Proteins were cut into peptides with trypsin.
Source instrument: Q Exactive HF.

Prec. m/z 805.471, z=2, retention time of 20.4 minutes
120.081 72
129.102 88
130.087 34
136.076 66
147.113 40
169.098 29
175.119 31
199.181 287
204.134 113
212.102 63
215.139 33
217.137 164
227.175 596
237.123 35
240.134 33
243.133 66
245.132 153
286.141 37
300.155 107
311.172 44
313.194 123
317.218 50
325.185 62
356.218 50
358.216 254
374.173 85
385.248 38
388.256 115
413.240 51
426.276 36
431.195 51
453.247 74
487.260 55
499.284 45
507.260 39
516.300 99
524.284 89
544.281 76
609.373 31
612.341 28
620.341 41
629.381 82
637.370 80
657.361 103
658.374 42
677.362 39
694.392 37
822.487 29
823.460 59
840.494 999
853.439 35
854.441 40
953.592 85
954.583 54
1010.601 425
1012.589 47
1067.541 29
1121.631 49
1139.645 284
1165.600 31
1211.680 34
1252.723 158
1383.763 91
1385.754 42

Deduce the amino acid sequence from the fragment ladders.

Neutral mass 1608.927 Da (precursor m/z 805.471, 2+).

Starting from water plus a proton (19.018), the y series reads from the C-terminus:
y1 147.113: +128.095 = K
y2 204.134: +57.021 = G
y3 317.218: +113.084 = L/I
y4 388.256: +71.038 = A
y? 840.494: +452.238 = a stretch that the mass alone does not identify
y? 1010.601: +170.107 = perhaps A + V, or G + L/I (order unknown)
y? 1139.645: +129.044 = E
y? 1252.723: +113.078 = L/I
y? 1383.763: +131.040 = M
From the final y ion to the full peptide (MH+): 226.17 = possibly L/I + L/I

b series | from N-terminus | start H+ (1.007):
b2 227.175: +226.168 = possibly L/I + L/I
b3 358.216: +131.041 = M
b? 657.361: +299.145 = perhaps L/I + W (order unknown)

The complement of y 1010.601 lies 57.02 from b 657.361: G
The complement of y 840.494 lies 113.09 from b 657.361: L/I

Together the steps give <gap 226.168>MLEGL<gap 452.238>ALGK, with each open stretch written as its mass. L is written for L/I.

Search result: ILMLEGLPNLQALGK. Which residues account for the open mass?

226.168 = IL (calculated 226.168)
452.238 = PNLQ (calculated 452.238)
Calculated mass 1608.927 Da; observed 1608.927 Da.

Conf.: confident
Fragment ions: 147.113 y1, 204.134 y2, 317.218 y3, 388.256 y4, 840.494 y8, 1010.601 y10, 1139.645 y11, 1252.723 y12, 1383.763 y13, 227.175 b2, 358.216 b3, 657.361 b6, 129.102 y1-H2O, 130.087 y1-NH3, 499.284 y5-NH3, 823.460 y8-NH3, 1121.631 y11-H2O, 199.181 a2, 212.102 int. PN, 215.139 int. LE-CO, 217.137 int. LM-CO, 243.133 int. LE, 245.132 int. LM, 300.155 int. LEG, 325.185 int. LPN, 374.173 int. MLE, 413.240 int. LEGL, 431.195 int. MLEG, 453.247 int. PNLQ, 487.260 int. LMLE, 524.284 int. PNLQA, 637.370 int. PNLQAL